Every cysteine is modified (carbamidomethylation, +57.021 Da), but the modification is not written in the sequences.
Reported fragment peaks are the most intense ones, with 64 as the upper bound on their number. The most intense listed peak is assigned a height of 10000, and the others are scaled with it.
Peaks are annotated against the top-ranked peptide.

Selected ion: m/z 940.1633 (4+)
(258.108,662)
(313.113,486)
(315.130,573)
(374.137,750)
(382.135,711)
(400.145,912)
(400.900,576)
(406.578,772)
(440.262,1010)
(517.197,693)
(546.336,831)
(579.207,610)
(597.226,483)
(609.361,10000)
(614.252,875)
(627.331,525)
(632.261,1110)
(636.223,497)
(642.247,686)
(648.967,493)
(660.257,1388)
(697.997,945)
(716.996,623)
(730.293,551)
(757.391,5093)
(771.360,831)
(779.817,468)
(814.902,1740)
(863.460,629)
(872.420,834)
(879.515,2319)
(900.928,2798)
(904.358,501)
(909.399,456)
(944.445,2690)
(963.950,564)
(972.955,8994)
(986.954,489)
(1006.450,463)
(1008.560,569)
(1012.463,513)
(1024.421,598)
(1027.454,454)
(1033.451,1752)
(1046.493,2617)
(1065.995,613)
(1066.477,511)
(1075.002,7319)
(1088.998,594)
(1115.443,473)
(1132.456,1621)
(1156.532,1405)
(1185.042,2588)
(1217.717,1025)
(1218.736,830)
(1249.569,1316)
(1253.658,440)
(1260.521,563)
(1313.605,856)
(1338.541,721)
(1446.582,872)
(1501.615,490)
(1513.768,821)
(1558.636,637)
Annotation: 546.336 y5 | 879.515 y8 +PHV | 440.262 y8(2+) | 1008.560 y9 +E | 1253.658 y12 +SSA | 627.331 y12(2+) | 1513.768 y14 +PY | 757.391 y14(2+) | 814.902 y15(2+) +D | 872.420 y16(2+) +D | 900.928 y17(2+) +G | 944.445 y18(2+) +S | 972.955 y19(2+) +G | 648.967 y19(3+) | 1046.493 y20(2+) +F | 697.997 y20(3+) | 1075.002 y21(2+) +G | 716.996 y21(3+) | 1156.532 y22(2+) +Y | 771.360 y22(3+) | 1185.042 y23(2+) +G | 1249.569 y24(2+) +E | 1313.605 y25(2+) +Q | 660.257 b7 | 904.358 b9 +PM(+15.99) | 1132.456 b11 +EV | 1260.521 b12 +Q | 1446.582 b14 +EG | 963.950 y19-H2O(2+) | 1065.995 y21-H2O(2+) | 1066.477 y21-NH3(2+) | 313.113 b4-NH3 | 400.145 b5-NH3 | 642.247 b7-H2O | 1115.443 b11-NH3 | 632.261 a7 | 258.108 QE internal | 315.130 QEG internal | 374.137 PM(+15.99)E internal
What it could be:
1. QGSGSS(+27.99)QPM(+15.99)EVQEGYGFGSGDDPYSSAEPHVSGVKR - 70%
2. QGSGS(+27.99)SQPM(+15.99)EVQEGYGFGSGDDPYSSAEPHVSGVKR - 10%
3. (+27.99)-QGSGSSQPM(+15.99)EVQEGYGFGSGDDPYSSAEPHVSGVKR - 5%
Too few site-determining ions to place the modification firmly.
Protein match: Transcription intermediary factor 1-beta (TRIM28, Q13263)
Protein positions: 435-470
Organism: Homo sapiens
Measured neutral mass: 3756.624 Da

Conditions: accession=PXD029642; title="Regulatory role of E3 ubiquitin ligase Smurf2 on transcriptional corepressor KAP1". Species: Homo sapiens. Conditions of this sample: strain: HEK293T; material: cells; genotype: FLAG-KAP1 overexpression. The peptides come from proteins digested with trypsin. Data were collected with HCD fragmentation on Q Exactive.